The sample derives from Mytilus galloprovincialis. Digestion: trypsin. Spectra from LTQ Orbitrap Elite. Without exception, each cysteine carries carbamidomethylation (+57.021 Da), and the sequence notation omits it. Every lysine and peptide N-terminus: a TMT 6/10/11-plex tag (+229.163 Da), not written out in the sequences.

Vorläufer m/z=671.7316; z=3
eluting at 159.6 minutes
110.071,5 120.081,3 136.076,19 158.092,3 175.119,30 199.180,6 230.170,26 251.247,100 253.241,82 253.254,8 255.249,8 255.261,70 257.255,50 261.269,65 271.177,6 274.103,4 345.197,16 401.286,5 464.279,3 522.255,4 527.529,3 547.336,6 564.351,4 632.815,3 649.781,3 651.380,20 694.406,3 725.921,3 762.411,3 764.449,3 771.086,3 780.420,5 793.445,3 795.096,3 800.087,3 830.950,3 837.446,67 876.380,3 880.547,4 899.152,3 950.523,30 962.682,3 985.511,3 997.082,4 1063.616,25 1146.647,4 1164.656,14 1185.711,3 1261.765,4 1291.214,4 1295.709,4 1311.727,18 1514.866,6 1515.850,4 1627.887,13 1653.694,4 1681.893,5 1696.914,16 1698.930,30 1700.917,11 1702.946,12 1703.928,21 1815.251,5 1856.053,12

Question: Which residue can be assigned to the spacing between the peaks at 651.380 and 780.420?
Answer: The distance between the peaks is 129.040, which fits the residue mass of glutamate (E), 129.043.

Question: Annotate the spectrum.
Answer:
175.12	y1
401.29	y3
564.35	y4
651.38	y5
780.42	y6
837.45	y7
950.52	y8
1063.62	y9
1164.66	y10
1311.73	y11
345.20	b1
158.09	y1-NH3
271.18	y2-NH3
762.41	y6-H2O
1146.65	y10-H2O
274.10	int. GES
120.08	imm F
136.08	imm Y
230.17	cleaved tag

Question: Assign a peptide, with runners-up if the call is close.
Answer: DKFTLIGESYLIR - near certain, 99%

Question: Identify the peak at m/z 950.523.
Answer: m/z 950.523 is identified as y8, representing the last 8 residues (IGESYLIR), charge 1+.